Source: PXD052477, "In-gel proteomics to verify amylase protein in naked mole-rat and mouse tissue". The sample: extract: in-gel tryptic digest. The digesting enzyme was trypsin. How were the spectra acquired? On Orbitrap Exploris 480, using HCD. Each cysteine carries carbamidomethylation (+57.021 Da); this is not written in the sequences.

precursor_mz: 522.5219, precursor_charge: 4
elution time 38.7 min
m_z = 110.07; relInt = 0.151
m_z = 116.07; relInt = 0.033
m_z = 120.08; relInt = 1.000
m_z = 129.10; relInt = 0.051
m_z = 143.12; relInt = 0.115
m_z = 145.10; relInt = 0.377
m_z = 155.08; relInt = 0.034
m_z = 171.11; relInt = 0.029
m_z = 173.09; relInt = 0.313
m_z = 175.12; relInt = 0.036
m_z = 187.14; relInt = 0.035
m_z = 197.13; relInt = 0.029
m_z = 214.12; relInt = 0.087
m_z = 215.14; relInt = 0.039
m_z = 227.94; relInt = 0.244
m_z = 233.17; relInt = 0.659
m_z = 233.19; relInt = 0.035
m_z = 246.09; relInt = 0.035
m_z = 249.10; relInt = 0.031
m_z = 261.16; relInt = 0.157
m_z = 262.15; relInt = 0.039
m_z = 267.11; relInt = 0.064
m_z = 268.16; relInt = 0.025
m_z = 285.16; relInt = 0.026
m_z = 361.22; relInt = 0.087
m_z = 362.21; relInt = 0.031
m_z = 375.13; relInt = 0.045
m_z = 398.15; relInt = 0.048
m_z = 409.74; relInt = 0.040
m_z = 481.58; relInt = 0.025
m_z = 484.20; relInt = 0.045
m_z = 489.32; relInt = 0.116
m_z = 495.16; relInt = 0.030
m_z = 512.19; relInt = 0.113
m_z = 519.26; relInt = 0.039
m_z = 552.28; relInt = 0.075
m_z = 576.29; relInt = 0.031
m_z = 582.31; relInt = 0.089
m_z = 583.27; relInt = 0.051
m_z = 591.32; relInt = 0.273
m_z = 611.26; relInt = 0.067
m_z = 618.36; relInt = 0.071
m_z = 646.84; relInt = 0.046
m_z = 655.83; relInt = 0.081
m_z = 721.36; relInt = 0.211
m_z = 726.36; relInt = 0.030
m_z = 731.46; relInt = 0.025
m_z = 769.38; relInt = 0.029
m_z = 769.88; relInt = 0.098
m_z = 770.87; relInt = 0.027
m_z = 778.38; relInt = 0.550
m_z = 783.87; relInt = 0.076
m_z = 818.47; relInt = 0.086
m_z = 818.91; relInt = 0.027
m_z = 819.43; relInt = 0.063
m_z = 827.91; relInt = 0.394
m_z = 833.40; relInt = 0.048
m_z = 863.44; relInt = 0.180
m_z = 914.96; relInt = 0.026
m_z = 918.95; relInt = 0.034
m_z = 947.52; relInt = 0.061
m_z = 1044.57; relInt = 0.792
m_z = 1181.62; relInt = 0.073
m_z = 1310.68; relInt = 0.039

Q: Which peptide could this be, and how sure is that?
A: FLTAVNMEHPESLEKVSR - confident, 99%

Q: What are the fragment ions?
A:
m/z 120.08: imm(F)
m/z 1044.57: y9
m/z 233.17: a2
m/z 778.38: y13^2
m/z 827.91: y14^2
m/z 145.10: internal-TA-CO
m/z 173.09: internal-TA
m/z 591.32: y10^2
m/z 721.36: y12^2
m/z 863.44: y15^2
m/z 261.16: b2
m/z 110.07: imm(H)
m/z 489.32: y4
m/z 143.12: internal-AV-CO
m/z 512.19: internal-NMEH
m/z 769.88: y13-NH3^2
m/z 582.31: y10-H2O^2
m/z 361.22: y3
m/z 214.12: internal-VN
m/z 818.47: y7
m/z 655.83: y11^2
m/z 552.28: y14^3
m/z 1181.62: y10
m/z 618.36: y5
m/z 267.11: internal-EH
m/z 947.52: y8
m/z 398.15: internal-MEH
m/z 646.84: y11-H2O^2
m/z 375.13: internal-NME
m/z 409.74: y7^2
m/z 215.14: internal-LT
m/z 1310.68: y11
m/z 519.26: y13^3
m/z 262.15: y2
m/z 175.12: y1
m/z 246.09: internal-NM
m/z 187.14: internal-LT-CO
m/z 155.08: internal-TA-H2O
m/z 576.29: b15^3
m/z 249.10: internal-EH-H2O
m/z 726.36: b13-H2O^2
m/z 197.13: internal-LT-H2O
m/z 171.11: internal-AV
m/z 769.38: y13-H2O^2
m/z 818.91: y14-H2O^2
m/z 285.16: internal-AVN

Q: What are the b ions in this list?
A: b2 and b15.